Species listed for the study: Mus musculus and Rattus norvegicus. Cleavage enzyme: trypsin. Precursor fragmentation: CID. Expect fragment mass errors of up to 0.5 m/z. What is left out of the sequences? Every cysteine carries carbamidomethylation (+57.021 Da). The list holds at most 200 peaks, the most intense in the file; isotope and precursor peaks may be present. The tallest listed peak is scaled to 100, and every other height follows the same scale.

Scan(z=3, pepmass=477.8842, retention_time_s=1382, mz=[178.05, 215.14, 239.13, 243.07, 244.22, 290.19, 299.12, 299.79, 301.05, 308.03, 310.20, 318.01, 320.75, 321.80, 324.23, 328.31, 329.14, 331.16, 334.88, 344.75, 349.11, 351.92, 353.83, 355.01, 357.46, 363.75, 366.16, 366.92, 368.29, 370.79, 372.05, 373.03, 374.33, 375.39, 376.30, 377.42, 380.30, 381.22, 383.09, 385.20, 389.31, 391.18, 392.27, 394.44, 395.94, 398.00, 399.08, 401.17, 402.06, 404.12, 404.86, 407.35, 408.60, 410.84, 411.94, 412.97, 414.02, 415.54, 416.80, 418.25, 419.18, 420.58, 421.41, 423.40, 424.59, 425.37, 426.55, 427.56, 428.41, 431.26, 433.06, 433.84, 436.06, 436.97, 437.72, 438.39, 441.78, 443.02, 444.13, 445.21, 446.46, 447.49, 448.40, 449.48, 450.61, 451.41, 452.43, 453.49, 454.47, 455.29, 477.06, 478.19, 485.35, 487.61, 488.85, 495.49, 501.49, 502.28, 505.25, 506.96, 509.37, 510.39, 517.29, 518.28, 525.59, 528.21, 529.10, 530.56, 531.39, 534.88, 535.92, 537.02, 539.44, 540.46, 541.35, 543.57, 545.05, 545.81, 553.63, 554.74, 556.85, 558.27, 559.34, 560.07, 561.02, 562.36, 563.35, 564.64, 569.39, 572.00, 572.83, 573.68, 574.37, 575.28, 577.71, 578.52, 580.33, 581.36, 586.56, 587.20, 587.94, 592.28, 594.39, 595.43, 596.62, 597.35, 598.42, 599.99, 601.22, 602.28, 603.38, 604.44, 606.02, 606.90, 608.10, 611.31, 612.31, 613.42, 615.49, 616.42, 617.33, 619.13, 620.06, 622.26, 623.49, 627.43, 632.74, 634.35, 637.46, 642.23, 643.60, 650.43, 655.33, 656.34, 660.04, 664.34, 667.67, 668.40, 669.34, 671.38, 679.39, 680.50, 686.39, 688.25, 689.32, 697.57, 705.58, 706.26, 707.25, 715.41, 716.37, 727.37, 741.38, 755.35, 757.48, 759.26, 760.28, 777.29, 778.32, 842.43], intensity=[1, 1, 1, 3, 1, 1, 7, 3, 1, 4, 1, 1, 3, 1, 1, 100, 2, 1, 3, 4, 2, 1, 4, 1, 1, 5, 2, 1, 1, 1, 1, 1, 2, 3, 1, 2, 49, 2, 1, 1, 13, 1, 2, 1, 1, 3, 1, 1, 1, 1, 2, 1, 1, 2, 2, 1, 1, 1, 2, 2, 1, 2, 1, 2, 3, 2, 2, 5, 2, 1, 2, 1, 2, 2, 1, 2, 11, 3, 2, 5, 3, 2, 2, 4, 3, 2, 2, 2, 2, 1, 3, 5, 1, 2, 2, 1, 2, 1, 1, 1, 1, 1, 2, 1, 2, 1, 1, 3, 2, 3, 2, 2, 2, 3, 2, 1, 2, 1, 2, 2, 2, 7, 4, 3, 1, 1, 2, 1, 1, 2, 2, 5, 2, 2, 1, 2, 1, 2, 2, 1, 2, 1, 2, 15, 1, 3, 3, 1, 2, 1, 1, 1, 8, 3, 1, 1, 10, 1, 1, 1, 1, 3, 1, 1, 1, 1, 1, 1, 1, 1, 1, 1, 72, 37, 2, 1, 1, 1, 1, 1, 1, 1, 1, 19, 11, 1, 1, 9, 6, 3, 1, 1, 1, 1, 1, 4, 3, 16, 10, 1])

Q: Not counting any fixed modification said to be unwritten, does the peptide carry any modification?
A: No, there is none to report.

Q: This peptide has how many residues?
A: The peptide has 13 residues.

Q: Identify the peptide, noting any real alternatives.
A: {"LESECSAPGEQPK": "99%"}

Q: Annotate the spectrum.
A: 243.07 -> b2, 328.31 -> y6^2, 380.30 -> b7-H2O^2, 389.31 -> b7^2, 558.27 -> y5, 595.43 -> y11^2, 655.33 -> y6, 656.34 -> y6 iso1, 688.25 -> b6-H2O, 689.32 -> b6-H2O iso1, 706.26 -> b6, 777.29 -> b7, 778.32 -> b7 iso1

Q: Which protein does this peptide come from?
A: Sodium-driven chloride bicarbonate exchanger (Slc4a10, Q5DTL9, Mus musculus), residues 890 to 902; number of other genes with the same peptide: 3.

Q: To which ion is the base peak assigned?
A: m/z: 328.31 | Ion: y6^2 | Description: the last 6 residues (PGEQPK), charge 2+